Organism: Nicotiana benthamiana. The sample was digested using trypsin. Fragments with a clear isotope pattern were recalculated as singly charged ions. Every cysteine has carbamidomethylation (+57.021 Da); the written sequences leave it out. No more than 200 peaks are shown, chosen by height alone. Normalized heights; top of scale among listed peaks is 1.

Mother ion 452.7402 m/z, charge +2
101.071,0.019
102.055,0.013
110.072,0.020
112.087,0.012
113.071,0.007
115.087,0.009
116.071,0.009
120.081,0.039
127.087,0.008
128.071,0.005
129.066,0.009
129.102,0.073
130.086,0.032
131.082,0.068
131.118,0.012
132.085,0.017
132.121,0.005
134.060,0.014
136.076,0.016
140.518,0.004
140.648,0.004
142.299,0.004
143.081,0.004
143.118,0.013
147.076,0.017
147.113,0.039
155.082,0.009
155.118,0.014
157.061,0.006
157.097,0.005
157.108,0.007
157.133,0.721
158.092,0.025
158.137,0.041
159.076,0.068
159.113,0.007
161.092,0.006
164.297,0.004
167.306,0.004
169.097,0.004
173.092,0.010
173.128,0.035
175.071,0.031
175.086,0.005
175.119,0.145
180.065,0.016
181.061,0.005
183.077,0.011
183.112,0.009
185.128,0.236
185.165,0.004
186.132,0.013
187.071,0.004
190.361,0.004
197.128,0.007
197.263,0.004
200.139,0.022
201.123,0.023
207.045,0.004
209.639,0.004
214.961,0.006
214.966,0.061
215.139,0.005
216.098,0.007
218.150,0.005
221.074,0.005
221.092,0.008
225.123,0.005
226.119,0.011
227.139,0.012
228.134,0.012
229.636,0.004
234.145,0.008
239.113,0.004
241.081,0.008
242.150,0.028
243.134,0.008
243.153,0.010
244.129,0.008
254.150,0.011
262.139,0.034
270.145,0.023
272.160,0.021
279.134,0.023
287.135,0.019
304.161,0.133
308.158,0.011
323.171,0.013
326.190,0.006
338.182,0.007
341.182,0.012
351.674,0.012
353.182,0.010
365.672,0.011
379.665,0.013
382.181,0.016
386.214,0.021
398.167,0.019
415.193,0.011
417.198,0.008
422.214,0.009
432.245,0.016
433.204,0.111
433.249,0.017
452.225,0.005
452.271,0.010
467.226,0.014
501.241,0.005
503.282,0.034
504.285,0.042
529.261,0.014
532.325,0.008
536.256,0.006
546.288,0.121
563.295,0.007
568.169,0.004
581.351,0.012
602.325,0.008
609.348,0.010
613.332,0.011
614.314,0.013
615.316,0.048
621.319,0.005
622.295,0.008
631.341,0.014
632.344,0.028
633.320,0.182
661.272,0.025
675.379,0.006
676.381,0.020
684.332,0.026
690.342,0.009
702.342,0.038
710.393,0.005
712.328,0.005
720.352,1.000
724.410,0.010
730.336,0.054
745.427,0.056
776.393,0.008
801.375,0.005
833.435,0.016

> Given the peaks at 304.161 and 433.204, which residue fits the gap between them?
Observed difference: 129.043. Matching residue: glutamate (E). Residue mass: 129.043.

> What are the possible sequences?
ALSSIEER
Assignment confidence: confident

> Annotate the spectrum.
ion	m/z
Imm-E	102.055
Imm-R-NH3	112.087
int(SS-CO)	147.076
int(SS-H2O)	157.061
y1-H2O	157.108
a2	157.133
y1-NH3	158.092
a2 13C	158.137
int(LS-CO)	173.128
int(SS)	175.071
y1	175.119
int(LS-H2O)	183.112
b2	185.128
b2 13C	186.132
int(LS)	201.123
int(IE-CO)	215.139
int(IE-H2O)	225.123
int(IE)	243.134
b3-H2O	254.150
b3	272.160
y2-NH3	287.135
y2	304.161
y5-H2O++	308.158
b4-H2O	341.182
y6-H2O++	351.674
y3-H2O	415.193
int(SSIE)	417.198
y3	433.204
y4-NH3	529.261
y4	546.288
y5	633.320
y6-H2O	702.342
y6	720.352
y7	833.435

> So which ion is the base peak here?
m/z 720.352 is assigned as y6, that is, the last 6 residues (SSIEER), charge 1+.

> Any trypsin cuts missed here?
Zero missed sites.

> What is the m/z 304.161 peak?
Peak m/z 304.161 -> y2: the last 2 residues (ER), charge 1+.